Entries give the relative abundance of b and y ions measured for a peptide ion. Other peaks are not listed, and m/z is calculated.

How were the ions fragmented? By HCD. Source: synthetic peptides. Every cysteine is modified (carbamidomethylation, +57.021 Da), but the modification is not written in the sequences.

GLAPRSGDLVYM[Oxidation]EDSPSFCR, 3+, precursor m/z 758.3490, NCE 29
171.1128 7 b2
175.1190 5 y1
242.1499 4 b3
333.6550 13 y5²⁺
335.1496 10 y2
377.1711 3 y6²⁺
434.2378 4 b9²⁺
482.2180 7 y3
483.7720 6 b10²⁺
495.3038 2 b5
565.3036 6 b11²⁺
569.2501 11 y4
572.7235 8 y9²⁺
638.8214 3 b12²⁺
654.2552 14 y10²⁺
666.3028 66 y5
753.3348 59 y6
754.3842 36 b8
804.3721 1 b15²⁺
867.4683 50 b9
966.5367 100 b10
997.4044 55 y8
1016.4486 5 y17²⁺
1051.9672 2 y18²⁺
1129.6000 28 b11
1144.4398 18 y9
1276.6354 3 b12
1307.5031 12 y10
1520.7050 2 b14
1607.7369 1 b15

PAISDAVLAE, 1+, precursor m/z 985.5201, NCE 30
169.0972 66 b2
282.1812 72 b3
332.1816 6 y3
369.2133 27 b4
484.2402 64 b5
555.2773 100 b6
654.3457 96 b7
767.4298 28 b8
838.4669 10 b9

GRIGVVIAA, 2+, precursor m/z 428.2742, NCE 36
161.0921 33 y2
214.1299 3 b2
384.2354 2 b4
483.3038 35 b5
582.3722 100 b6
695.4563 25 b7
766.4934 3 b8

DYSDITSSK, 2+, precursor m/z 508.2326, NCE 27
147.1128 1 y1
234.1448 3 y2
279.0975 20 b2
321.1768 7 y3
366.1296 3 b3
422.2245 12 y4
450.7191 2 y8²⁺
481.1565 2 b4
535.3086 11 y5
650.3356 17 y6
737.3676 100 y7

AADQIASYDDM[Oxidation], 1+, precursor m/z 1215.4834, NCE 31
166.0532 37 y1
258.1085 42 b3
281.0802 61 y2
386.1670 100 b4
396.1071 51 y3
499.2511 61 b5
559.1705 35 y4
570.2882 28 b6
646.2025 30 y5
717.2396 27 y6

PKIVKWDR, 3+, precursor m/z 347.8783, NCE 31
175.1190 59 y1
226.1550 28 b2
238.6162 3 y3²⁺
283.7049 5 b5²⁺
290.1459 29 y2
302.6637 13 y4²⁺
339.2391 23 b3
352.1979 9 y5²⁺
376.7445 2 b6²⁺
408.7400 14 y6²⁺
438.3075 6 b4
472.7874 31 y7²⁺
476.2252 100 y3
604.3202 47 y4
703.3886 48 y5
816.4727 14 y6